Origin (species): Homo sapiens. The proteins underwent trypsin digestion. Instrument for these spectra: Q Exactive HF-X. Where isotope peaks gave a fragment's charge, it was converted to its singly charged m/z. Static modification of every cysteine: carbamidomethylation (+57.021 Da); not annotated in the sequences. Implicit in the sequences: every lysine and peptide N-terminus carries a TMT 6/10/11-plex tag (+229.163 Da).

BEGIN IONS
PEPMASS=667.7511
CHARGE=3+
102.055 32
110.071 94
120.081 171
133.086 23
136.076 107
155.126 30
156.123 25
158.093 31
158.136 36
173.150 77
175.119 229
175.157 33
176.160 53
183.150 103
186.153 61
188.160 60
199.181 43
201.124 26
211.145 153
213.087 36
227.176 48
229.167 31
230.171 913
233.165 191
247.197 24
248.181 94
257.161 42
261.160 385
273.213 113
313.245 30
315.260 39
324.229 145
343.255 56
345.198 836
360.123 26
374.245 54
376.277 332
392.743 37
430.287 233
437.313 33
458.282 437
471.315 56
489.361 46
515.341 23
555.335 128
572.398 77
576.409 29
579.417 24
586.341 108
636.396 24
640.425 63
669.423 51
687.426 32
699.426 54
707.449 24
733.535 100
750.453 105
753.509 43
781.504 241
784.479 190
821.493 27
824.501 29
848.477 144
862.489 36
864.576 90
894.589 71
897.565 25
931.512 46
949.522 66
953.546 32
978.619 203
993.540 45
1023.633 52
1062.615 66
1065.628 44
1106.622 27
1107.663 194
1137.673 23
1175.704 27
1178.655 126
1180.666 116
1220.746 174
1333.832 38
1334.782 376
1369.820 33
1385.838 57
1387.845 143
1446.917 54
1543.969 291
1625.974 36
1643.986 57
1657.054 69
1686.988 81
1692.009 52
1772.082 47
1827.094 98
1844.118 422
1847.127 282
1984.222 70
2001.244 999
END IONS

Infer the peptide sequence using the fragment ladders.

The precursor m/z of 667.7511 at charge 3+ translates to a neutral mass of 2000.231 Da.

Reading from the C-terminal end, the y series starts at water plus a proton (19.018):
y1 376.277: +357.259 = K(+229.16)
y2 733.535: +357.258 = K(+229.16)
y3 864.576: +131.041 = M
y4 978.619: +114.043 = N
y5 1107.663: +129.044 = E
y6 1220.746: +113.083 = L/I
y7 1333.832: +113.086 = L/I
y8 1446.917: +113.085 = L/I
y9 1543.969: +97.052 = P
y10 1657.054: +113.085 = L/I
What remains between the final y ion and the whole peptide (MH+)? 344.18 = D with the terminal +229.16

Start at 1.007 (a proton) and follow the b series from the N-terminus:
b1 345.198: +344.191 = D with the terminal +229.16
b2 458.282: +113.084 = L/I
b3 555.335: +97.053 = P
b5 781.504: +226.169 = perhaps L/I + L/I
b6 894.589: +113.085 = L/I
b7 1023.633: +129.044 = E
b8 1137.673: +114.040 = N
b10 1625.974: +488.301 = a gap consistent with K(+229.16) + M
How far from the last b ion to MH+ minus water? 357.25 = K(+229.16)

Peptide matched to the spectrum: DLPLLIENMKK, computed mass 2000.231 Da. The steps do not tell L from I, so the letters chosen there are not shown by the ladders.

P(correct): 99%
Peaks accounted for:
102.055  E immonium
230.171  tag ion
324.229  LPL internal
345.198  b1
376.277  y1
430.287  a2
437.313  LPLL internal
458.282  b2
555.335  b3
733.535  y2
753.509  a5
781.504  b5
864.576  y3
894.589  b6
978.619  y4
1023.633  b7
1107.663  y5
1137.673  b8
1220.746  y6
1333.832  y7
1446.917  y8
1543.969  y9
1625.974  b10
1657.054  y10
2001.244  prec